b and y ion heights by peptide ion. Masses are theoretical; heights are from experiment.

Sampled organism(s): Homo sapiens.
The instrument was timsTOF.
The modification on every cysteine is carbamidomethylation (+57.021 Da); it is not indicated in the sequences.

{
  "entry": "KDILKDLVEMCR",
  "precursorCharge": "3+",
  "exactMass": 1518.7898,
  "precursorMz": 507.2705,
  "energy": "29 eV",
  "mz_array": [244.129,335.150,357.213,466.190,470.297,525.757,595.233,598.392,638.841,694.301,696.355,713.419,807.385,826.503,922.412,1050.507],
  "intensity_array": [52,19,32,27,40,41,90,17,31,100,54,56,48,23,13,16],
  "annotation": ["b2","y2","b3","y3","b4","y8++","y4","b5","y10++","y5","y11++","b6","y6","b7","y7","y8"]
}

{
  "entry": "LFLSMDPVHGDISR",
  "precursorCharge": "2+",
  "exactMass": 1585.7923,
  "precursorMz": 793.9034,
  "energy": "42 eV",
  "mz_array": [461.276,547.283,684.342,783.411,880.464,995.490],
  "intensity_array": [83,74,100,34,29,35],
  "annotation": ["b4","y5","y6","y7","y8","y9"]
}

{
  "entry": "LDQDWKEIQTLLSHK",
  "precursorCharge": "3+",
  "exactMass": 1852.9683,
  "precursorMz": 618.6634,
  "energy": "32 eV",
  "mz_array": [357.177,371.204,470.285,472.204,484.288,578.785,597.372,658.283,691.893,698.420,749.407,786.378,813.436,826.478,870.949,915.421,1068.605,1497.806],
  "intensity_array": [100,46,22,47,45,64,44,43,68,30,16,34,59,34,84,8,40,39],
  "annotation": ["b3","y3","y8++","b4","y4","b9++","y5","b5","y11++","y6","y12++","b6","y13++","y7","y14++","b7","y9","y12"]
}

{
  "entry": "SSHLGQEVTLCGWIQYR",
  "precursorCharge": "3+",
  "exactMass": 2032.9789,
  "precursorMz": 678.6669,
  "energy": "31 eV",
  "mz_array": [312.130,425.214,466.241,470.230,482.236,491.732,548.274,579.325,598.798,610.294,728.338,739.337,765.404,822.426,838.405,939.453,982.456,1052.537,1095.540,1269.589],
  "intensity_array": [61,8,81,25,53,62,76,93,7,68,50,49,25,100,87,42,77,20,19,8],
  "annotation": ["b3","b4","y3","b9++","b5","y7++","y8++","y4","y9++","b6","b13++","b7","y5","y6","b8","b9","y7","b10","y8","b12"]
}

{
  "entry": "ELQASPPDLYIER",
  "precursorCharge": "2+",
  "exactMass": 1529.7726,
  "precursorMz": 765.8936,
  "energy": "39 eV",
  "mz_array": [243.134,371.193,417.246,442.230,529.262,580.309,693.393,808.420,905.473,1002.525,1089.557,1160.595,1288.653],
  "intensity_array": [36,47,30,47,27,27,53,13,20,100,29,23,10],
  "annotation": ["b2","b3","y3","b4","b5","y4","y5","y6","y7","y8","y9","y10","y11"]
}

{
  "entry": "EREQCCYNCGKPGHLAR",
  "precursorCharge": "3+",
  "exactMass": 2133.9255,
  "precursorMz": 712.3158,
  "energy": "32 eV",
  "mz_array": [418.248,553.320,650.373,863.313,1140.420],
  "intensity_array": [100,67,98,45,23],
  "annotation": ["y8++","y5","y6","b6","b8"]
}

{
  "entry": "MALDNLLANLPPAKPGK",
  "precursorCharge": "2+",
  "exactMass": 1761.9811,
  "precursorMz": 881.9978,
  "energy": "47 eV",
  "mz_array": [301.187,316.169,429.282,431.196,545.239,597.372,658.323,694.425,771.407,807.509,921.552,992.589,1069.571,1105.673,1447.827],
  "intensity_array": [76,38,37,8,32,49,49,100,32,51,40,45,97,51,19],
  "annotation": ["y3","b3","y4","b4","b5","y6","b6","y7","b7","y8","y9","y10","b10","y11","y14"]
}